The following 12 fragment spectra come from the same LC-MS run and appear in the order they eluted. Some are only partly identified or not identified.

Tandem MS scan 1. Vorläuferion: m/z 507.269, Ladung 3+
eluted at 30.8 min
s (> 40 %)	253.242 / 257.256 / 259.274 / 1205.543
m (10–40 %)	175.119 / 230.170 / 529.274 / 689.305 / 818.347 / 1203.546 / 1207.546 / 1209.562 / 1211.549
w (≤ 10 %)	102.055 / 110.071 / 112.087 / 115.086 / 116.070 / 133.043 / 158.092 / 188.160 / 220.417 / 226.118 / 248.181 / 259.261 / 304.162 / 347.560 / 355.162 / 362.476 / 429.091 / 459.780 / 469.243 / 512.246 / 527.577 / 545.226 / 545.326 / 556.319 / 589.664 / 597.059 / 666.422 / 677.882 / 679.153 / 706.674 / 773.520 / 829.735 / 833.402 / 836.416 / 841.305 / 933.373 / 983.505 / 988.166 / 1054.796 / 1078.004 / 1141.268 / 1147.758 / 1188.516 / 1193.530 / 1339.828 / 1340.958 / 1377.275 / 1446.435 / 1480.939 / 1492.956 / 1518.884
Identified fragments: 175.119 is y_1, 304.162 is y_2, 529.274 is y_4, 689.305 is y_5, 818.347 is y_6, 933.373 is y_7, 158.092 is y_1-NH3, 512.246 is y_4-NH3, 102.055 is imm. E, 112.087 is imm. R-NH3, 133.043 is imm. C(cam), 230.170 is cleaved tag
Likeliest peptide: [TMT6plex]-K[TMT6plex]DEC[Carbamidomethyl]PQER
Reliability: 98%
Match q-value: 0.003; From protein: Short-chain collagen C4-like (MGAL_10B066471, A0A8B6GUH0); Order taken from the database: P5-Q6

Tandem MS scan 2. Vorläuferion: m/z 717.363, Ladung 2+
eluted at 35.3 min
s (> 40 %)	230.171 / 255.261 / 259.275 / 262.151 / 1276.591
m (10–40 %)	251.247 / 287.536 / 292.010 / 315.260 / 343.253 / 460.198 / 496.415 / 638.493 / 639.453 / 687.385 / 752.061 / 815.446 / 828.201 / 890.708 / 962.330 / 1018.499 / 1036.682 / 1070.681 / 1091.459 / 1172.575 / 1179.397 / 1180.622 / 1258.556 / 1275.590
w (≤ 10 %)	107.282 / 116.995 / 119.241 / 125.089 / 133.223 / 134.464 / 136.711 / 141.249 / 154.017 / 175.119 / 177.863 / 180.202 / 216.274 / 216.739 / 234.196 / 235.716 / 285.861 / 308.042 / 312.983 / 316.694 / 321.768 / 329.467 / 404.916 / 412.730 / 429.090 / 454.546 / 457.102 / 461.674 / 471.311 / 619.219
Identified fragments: 175.119 is y_1, 262.151 is y_2, 1091.459 is y_9, 343.253 is b_1, 471.311 is b_2, 687.385 is b_4, 815.446 is b_5, 1172.575 is b_8, 315.260 is a_1, 230.171 is cleaved tag
Likeliest peptide: [TMT6plex]-LQSEQQNDSR
Reliability: 80%

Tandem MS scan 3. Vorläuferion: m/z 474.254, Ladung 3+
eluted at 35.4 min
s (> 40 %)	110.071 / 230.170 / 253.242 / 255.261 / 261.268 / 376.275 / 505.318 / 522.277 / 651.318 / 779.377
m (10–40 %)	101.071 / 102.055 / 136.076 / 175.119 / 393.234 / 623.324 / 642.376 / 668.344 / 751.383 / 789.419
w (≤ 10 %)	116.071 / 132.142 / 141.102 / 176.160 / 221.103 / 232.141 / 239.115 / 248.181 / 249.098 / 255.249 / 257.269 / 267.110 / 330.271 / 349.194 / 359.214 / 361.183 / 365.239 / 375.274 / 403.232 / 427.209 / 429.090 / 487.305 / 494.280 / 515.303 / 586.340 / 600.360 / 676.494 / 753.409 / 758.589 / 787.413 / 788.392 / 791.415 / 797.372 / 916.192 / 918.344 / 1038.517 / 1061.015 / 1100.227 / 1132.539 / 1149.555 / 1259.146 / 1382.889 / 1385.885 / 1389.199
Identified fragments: 376.275 is y_1, 505.318 is y_2, 642.376 is y_3, 393.234 is b_1, 522.277 is b_2, 651.318 is b_3, 779.377 is b_4, 487.305 is y_2-H2O, 753.409 is y_4-NH3, 365.239 is a_1, 494.280 is a_2, 623.324 is a_3, 751.383 is a_4, 239.115 is internal-HE-CO, 249.098 is internal-HE-H2O, 267.110 is internal-HE, 101.071 is imm. Q, 102.055 is imm. E, 110.071 is imm. H, 136.076 is imm. Y, 230.170 is cleaved tag
Likeliest peptide: [TMT6plex]-YEEQHEK[TMT6plex]
Reliability: 90%
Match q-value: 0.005; From protein: Nesprin-1 (MGAL_10B088968, A0A8B6F2T3); Order taken from the database: none

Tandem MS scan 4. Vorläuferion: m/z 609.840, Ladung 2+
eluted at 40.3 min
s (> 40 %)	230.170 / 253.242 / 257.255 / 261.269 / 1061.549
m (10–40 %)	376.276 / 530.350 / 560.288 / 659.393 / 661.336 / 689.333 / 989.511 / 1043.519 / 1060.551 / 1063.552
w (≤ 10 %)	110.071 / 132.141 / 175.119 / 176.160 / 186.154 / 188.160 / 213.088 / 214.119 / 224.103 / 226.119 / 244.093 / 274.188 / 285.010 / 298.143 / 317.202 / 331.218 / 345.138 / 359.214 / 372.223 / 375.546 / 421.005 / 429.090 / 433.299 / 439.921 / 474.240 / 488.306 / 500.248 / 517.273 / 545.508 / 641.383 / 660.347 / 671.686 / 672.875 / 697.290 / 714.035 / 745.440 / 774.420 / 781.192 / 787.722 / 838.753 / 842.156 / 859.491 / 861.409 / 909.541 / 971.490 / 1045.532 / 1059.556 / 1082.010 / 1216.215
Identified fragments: 376.276 is y_1, 433.299 is y_2, 530.350 is y_3, 659.393 is y_4, 774.420 is y_5, 317.202 is b_1, 560.288 is b_3, 689.333 is b_4, 641.383 is y_4-H2O, 661.336 is a_4, 230.170 is cleaved tag
Likeliest peptide: [TMT6plex]-SQDEPGK[TMT6plex]
Reliability: 90%
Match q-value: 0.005; Order taken from the database: none

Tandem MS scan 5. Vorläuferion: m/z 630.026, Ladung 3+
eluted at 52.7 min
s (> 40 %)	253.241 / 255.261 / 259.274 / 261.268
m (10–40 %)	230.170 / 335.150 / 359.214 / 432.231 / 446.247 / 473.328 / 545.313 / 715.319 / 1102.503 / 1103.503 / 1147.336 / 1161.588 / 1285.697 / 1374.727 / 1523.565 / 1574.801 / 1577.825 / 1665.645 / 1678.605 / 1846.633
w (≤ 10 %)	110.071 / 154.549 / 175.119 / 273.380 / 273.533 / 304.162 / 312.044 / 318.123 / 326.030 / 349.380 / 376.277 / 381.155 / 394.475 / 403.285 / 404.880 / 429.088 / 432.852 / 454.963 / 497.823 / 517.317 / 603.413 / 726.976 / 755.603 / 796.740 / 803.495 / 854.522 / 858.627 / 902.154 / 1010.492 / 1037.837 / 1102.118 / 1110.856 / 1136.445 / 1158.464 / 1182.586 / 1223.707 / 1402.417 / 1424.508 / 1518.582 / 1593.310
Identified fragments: no ion series assigned
Likeliest peptide: no peptide assigned

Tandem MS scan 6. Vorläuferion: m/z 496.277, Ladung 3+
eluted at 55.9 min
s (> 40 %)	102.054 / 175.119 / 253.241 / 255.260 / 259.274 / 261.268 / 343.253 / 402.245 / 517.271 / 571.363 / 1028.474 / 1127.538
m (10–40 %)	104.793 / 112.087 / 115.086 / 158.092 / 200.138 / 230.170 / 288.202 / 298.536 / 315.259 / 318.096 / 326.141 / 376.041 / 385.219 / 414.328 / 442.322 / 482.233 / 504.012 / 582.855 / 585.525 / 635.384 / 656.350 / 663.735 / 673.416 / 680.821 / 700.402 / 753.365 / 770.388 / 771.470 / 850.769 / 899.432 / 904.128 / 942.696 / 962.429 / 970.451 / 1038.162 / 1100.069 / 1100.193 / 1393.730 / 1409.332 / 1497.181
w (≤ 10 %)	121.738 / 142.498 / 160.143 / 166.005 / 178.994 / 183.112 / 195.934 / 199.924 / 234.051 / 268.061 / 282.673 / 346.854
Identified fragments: 175.119 is y_1, 288.202 is y_2, 402.245 is y_3, 517.271 is y_4, 343.253 is b_1, 442.322 is b_2, 571.363 is b_3, 700.402 is b_4, 158.092 is y_1-NH3, 385.219 is y_3-NH3, 656.350 is y_5-NH3, 770.388 is y_6-NH3, 899.432 is y_7-NH3, 1028.474 is y_8-NH3, 1127.538 is y_9-NH3, 315.259 is a_1, 414.328 is a_2, 102.054 is imm. E, 112.087 is imm. R-NH3, 230.170 is cleaved tag
Likeliest peptide: [TMT6plex]-LVEENRDNIR
Reliability: 99%
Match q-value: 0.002; From protein: Rootletin (MGAL_10B030738, A0A8B6DTX0); Order taken from the database: N5-R6

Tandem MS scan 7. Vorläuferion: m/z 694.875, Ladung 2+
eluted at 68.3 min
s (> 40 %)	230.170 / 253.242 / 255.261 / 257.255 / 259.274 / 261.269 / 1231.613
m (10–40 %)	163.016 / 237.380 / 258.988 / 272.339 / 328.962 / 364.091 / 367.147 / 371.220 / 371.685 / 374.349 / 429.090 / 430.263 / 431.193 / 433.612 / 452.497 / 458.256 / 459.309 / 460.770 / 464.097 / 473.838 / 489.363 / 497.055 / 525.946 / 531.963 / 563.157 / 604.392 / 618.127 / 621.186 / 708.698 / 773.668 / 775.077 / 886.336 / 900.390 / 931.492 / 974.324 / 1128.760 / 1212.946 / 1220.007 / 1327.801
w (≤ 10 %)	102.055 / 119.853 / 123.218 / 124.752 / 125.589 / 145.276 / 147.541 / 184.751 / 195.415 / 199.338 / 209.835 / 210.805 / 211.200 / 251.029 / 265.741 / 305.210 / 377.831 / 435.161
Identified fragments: no ion series assigned
Likeliest peptide: not identified

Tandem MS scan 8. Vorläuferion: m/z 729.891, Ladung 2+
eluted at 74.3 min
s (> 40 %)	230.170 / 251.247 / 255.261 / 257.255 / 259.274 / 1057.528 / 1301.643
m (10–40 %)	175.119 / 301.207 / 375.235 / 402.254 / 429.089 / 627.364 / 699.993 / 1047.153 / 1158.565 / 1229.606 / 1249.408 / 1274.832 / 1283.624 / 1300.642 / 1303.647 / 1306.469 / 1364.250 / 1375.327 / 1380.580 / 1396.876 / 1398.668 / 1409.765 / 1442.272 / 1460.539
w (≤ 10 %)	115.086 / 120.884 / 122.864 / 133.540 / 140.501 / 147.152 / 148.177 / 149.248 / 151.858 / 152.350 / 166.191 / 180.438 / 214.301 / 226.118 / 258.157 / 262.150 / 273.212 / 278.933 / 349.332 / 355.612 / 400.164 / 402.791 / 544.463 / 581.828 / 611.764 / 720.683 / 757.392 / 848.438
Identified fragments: 175.119 is y_1, 262.150 is y_2, 375.235 is y_3, 1057.528 is y_9, 1158.565 is y_10, 301.207 is b_1, 402.254 is b_2, 627.364 is b_4, 273.212 is a_1, 230.170 is cleaved tag
Likeliest peptide: [TMT6plex]-ATPQVNEDLSR
Reliability: 85%
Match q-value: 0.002; From protein: Collagen, type I, alpha (MGAL_10B045976, A0A8B6F890); Order taken from the database: P3-Q4, V5-D8

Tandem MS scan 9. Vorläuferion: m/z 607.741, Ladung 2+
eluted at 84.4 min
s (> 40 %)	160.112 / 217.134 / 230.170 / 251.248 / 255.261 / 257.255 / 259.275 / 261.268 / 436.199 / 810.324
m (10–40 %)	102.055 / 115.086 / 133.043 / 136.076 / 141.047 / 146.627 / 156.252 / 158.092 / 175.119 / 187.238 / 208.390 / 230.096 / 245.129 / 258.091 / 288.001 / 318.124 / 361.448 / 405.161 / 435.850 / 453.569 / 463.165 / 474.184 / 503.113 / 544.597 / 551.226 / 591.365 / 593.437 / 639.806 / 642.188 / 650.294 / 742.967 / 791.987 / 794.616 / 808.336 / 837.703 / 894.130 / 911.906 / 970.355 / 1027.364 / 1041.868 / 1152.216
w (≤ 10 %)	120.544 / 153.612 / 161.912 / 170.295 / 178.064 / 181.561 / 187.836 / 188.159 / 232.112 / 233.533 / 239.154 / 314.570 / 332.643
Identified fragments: no ion series assigned
Likeliest peptide: unidentified

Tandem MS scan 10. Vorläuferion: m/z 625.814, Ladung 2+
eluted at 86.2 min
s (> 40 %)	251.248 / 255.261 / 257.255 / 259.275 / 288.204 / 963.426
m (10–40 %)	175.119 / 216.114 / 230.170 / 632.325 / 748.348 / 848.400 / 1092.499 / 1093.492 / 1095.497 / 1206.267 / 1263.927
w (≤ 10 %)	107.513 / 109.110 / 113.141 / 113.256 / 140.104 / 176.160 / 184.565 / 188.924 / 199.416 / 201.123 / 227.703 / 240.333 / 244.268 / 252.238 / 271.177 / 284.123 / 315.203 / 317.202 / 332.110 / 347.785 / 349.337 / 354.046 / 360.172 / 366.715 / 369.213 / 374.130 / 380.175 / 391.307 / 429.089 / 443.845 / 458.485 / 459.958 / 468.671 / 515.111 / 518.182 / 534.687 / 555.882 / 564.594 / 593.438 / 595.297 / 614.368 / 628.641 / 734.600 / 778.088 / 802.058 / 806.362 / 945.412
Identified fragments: 175.119 is y_1, 288.204 is y_2, 748.348 is y_6, 317.202 is b_1, 632.325 is b_3, 848.400 is b_5, 963.426 is b_6, 271.177 is y_2-NH3, 945.412 is b_6-H2O, 332.110 is internal-SED, 230.170 is cleaved tag
Likeliest peptide: [TMT6plex]-SWESEDIR
Reliability: 80%

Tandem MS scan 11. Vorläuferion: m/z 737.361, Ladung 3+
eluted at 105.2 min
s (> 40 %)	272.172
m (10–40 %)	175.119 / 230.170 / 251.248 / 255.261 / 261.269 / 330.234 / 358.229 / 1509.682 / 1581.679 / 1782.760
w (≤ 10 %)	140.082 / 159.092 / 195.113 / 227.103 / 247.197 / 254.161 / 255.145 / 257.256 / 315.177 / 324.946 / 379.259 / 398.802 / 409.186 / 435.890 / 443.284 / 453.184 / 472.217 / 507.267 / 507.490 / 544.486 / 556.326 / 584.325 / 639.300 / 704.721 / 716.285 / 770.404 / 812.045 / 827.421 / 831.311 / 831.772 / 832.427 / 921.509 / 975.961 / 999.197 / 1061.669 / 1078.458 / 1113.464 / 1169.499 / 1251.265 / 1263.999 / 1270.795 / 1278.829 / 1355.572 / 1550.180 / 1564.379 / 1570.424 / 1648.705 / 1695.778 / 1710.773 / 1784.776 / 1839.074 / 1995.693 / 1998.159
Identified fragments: 175.119 is y_1, 272.172 is y_2, 358.229 is b_1, 584.325 is b_3, 770.404 is b_4, 827.421 is b_5, 254.161 is y_2-H2O, 255.145 is y_2-NH3, 330.234 is a_1, 556.326 is a_3, 227.103 is internal-PE, 472.217 is internal-EDRA, 159.092 is imm. W, 230.170 is cleaved tag
Likeliest peptide: [TMT6plex]-QPEWGPALDEDRAEDPR
Reliability: 85%
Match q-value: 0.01; From protein: Transporter (MGAL_10B035031, A0A8B6HP71); Order taken from the database: P2-E3, P6-D15

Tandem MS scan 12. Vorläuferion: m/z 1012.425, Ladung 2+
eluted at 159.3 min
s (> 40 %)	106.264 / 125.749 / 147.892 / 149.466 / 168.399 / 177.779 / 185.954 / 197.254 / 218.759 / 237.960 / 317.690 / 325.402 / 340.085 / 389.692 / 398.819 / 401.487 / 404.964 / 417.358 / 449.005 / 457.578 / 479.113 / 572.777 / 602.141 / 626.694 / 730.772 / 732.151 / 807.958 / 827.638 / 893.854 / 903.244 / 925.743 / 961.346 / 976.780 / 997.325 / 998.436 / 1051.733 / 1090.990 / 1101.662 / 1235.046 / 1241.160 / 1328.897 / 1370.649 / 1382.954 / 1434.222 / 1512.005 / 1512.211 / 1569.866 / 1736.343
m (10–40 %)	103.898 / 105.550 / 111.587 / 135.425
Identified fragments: no ion series assigned
Likeliest peptide: unknown

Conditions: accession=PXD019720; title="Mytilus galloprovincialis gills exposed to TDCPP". Organism(s): Mytilus galloprovincialis. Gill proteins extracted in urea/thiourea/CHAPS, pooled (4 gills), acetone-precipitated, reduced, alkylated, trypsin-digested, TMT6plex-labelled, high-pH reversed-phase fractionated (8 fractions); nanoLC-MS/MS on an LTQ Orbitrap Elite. The sample: run type: fraction series; material: gills; mixed conditions: control, solvent control (acetone) and TDCPP 10 µg/L at 7 and 28 days; extract: high pH reversed-phase peptide fraction; fraction: fraction 1. Digestion enzyme: trypsin. The instrument used was LTQ Orbitrap Elite.